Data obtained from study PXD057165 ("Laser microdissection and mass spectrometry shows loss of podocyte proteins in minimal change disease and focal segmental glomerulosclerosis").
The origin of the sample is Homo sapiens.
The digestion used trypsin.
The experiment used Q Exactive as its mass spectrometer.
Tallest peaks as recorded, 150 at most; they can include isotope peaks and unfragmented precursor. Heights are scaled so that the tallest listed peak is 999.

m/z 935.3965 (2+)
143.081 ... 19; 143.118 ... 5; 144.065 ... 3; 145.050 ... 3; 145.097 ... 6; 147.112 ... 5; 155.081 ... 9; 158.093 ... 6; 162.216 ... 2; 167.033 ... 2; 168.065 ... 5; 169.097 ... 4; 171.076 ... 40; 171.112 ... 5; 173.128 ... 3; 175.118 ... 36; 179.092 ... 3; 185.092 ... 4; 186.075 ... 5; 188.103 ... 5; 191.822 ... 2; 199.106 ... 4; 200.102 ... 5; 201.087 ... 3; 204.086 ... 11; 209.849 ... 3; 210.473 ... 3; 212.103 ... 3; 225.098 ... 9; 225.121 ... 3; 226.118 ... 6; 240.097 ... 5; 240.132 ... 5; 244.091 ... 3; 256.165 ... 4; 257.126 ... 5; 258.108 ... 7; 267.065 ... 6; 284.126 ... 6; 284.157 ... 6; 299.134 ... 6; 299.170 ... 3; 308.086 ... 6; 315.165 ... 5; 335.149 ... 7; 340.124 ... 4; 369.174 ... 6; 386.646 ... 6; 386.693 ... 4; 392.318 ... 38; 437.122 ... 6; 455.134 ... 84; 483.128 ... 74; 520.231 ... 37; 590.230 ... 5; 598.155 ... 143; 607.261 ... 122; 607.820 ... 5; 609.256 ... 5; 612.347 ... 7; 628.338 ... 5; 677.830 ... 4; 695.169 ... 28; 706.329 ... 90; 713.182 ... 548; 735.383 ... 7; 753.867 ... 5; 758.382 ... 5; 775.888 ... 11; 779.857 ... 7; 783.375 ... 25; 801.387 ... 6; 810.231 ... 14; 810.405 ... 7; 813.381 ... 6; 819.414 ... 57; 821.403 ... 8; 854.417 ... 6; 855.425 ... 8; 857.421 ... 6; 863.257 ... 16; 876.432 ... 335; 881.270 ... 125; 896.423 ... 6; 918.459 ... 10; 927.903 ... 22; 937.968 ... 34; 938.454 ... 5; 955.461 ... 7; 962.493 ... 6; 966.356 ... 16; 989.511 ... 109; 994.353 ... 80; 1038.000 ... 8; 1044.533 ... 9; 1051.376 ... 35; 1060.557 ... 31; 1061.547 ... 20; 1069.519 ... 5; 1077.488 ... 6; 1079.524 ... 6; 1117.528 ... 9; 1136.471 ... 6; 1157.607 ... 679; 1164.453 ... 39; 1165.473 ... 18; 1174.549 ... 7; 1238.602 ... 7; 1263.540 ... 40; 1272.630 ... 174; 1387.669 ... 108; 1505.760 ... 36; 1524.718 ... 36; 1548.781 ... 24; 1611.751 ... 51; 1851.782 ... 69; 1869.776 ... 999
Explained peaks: 175.12 (y1 +R) | 335.15 (y2 +C[+57.0215]) | 520.23 (y4 +GQ) | 607.26 (y5 +S) | 706.33 (y6 +V) | 819.41 (y7 +L) | 876.43 (y8 +G) | 989.51 (y9 +L) | 1060.56 (y10 +A) | 1157.61 (y11 +P) | 1272.63 (y12 +D) | 1387.67 (y13 +D) | 1524.72 (y14 +H) | 1611.75 (y15 +S) | 483.13 (b4) | 598.16 (b5 +D) | 713.18 (b6 +D) | 810.23 (b7 +P) | 881.27 (b8 +A) | 994.35 (b9 +L) | 1051.38 (b10 +G) | 1164.45 (b11 +L) | 1263.54 (b12 +V) | 158.09 (y1-NH3) | 590.23 (y5-NH3) | 753.87 (y14-H2O++) | 695.17 (b6-H2O) | 863.26 (b8-H2O) | 455.13 (a4) | 966.36 (a9) | 1136.47 (a11) | 1869.78 (precursor) | 143.12 (LG-CO internal) | 169.10 (PA internal) | 171.11 (LG internal) | 225.10 (SH internal) | 284.13 (DPA internal) | 340.12 (DSH internal)
Possible peptides:
1. C[+39.9949]DSHDDPALGLVSGQC[+57.0215]R | medium